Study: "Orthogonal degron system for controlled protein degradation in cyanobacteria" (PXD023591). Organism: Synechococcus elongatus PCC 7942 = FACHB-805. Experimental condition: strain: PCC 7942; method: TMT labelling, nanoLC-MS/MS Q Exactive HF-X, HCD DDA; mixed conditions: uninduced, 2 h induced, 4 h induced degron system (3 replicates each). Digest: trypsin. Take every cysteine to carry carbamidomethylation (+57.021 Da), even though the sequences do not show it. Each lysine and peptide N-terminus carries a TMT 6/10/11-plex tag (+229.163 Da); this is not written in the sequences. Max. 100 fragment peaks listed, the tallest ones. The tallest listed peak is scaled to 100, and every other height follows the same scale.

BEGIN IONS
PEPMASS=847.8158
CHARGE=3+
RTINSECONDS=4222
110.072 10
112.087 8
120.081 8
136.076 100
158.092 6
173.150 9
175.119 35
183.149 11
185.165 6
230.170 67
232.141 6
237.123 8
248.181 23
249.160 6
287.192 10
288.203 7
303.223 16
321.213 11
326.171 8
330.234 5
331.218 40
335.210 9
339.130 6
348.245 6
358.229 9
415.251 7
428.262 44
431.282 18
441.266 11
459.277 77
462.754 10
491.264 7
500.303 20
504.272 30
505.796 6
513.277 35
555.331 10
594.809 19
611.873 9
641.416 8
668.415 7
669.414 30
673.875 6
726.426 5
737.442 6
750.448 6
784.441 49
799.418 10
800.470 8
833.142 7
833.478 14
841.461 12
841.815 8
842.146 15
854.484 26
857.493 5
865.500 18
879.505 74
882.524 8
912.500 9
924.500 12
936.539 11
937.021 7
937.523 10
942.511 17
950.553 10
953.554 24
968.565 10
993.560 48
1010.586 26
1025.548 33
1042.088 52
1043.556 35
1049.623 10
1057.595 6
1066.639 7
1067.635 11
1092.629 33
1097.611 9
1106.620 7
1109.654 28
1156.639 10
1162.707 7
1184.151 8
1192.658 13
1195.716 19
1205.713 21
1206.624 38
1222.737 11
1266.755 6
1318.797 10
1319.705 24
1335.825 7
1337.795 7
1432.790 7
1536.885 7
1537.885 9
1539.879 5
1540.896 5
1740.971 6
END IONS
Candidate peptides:
1) TQPIDGTTYLIVGAGAGLRPVGR | almost certain, 99%
PTMs: only the fixed ones; Monoisotopic mass: 2540.4278 Da; Backbone bonds with an ion: 16 of 22; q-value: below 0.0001; From protein: acid phosphatase (Synpcc7942_0787, Q31Q50); Location: 228-250; Protein's organism: Synechococcus elongatus; Observed mass: 2540.426 Da; Stretches of unproven order: G13-A14, G15-R19, P20-V21
Peak annotations:
136.08 Y immonium
459.28 b2
879.51 y18^2
230.17 intact tag
1042.09 y21^2
784.44 b5
993.56 y20^2
428.26 y4
331.22 b1
1206.62 b9
175.12 y1
1043.56 b8
1092.63 y12-NH3
1025.55 b8-H2O
669.41 b4
1109.65 y12
1010.59 y11
1319.71 b10
1205.71 y13-NH3
431.28 a2
865.50 y9-NH3
942.51 b7
303.22 a1
842.15 p-NH3^3
841.46 b6
924.50 b7-H2O
936.54 y10-NH3
441.27 b2-H2O
1222.74 y13
555.33 y12^2
1318.80 y14-NH3
937.52 y19^2 13C
611.87 y13^2
1097.61 b20-NH3^2
112.09 R-NH3 immonium
841.82 p-H2O^3
326.17 internal PID
800.47 y16^2
882.52 y9
641.42 a4
668.42 y14^2
1335.83 y14
937.02 y19^2
1432.79 b11
505.80 y11^2
737.44 y7-NH3
158.09 y1-NH3
232.14 y2
1057.60 b19^2
1740.97 y18-NH3